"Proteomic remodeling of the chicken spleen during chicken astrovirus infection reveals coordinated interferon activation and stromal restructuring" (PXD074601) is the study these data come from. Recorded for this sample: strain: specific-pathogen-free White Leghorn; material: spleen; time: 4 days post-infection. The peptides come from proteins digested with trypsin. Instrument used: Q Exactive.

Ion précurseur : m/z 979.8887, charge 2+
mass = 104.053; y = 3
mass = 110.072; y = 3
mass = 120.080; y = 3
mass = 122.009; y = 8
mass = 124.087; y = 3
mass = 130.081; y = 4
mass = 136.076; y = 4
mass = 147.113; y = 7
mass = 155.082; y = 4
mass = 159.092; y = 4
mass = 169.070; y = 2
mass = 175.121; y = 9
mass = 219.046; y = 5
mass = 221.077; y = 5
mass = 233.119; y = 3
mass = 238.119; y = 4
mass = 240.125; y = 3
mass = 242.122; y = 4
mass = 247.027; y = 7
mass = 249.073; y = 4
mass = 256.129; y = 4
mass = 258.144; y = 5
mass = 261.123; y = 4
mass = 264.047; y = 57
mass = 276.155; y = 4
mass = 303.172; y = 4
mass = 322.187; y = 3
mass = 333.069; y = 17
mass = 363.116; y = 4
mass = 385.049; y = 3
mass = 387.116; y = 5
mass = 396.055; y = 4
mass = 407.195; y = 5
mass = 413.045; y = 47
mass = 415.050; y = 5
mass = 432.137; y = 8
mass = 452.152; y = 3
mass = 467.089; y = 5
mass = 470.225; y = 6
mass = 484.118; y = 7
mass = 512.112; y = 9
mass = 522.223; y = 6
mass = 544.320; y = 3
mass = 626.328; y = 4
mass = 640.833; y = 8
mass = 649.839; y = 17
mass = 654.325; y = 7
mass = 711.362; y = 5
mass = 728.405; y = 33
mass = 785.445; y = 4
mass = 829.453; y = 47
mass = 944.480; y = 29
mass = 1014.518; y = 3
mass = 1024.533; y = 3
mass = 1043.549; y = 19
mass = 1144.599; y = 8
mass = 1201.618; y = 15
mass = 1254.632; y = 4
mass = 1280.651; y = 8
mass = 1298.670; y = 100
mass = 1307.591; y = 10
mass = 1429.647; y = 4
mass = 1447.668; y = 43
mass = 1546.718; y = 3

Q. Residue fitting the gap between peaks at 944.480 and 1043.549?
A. Difference 99.069, in line with valine (V) (residue mass 99.068).

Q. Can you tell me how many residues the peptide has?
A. A total of 17 residues.

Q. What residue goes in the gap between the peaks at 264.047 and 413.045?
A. The peaks are 148.998 apart, matching cysteine (C) with methylthio (MMTS) blocking with residue mass 148.997.

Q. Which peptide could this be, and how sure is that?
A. C[+45.9877]NC[+45.9877]VC[+45.9877]PGTVDTPSLQQR
Est. probability: 99%

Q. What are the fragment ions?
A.
a1	122.01
int. PG	155.08
y1	175.12
int. C[+45.9877]V-CO	221.08
int. PGT-H2O	238.12
int. C[+45.9877]V	249.07
int. PGT	256.13
int. GTV	258.14
b2	264.05
int. NC[+45.9877]V	363.12
a3	385.05
b3	413.05
int. PGTVD	470.23
a4	484.12
b4	512.11
y4	544.32
y12-H2O^2	640.83
y12^2	649.84
y6	728.41
y7	829.45
y8	944.48
y9	1043.55
y10	1144.60
y11	1201.62
y12-H2O	1280.65
y12	1298.67
y13-H2O	1429.65
y13	1447.67

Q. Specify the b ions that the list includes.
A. b2, b3 and b4.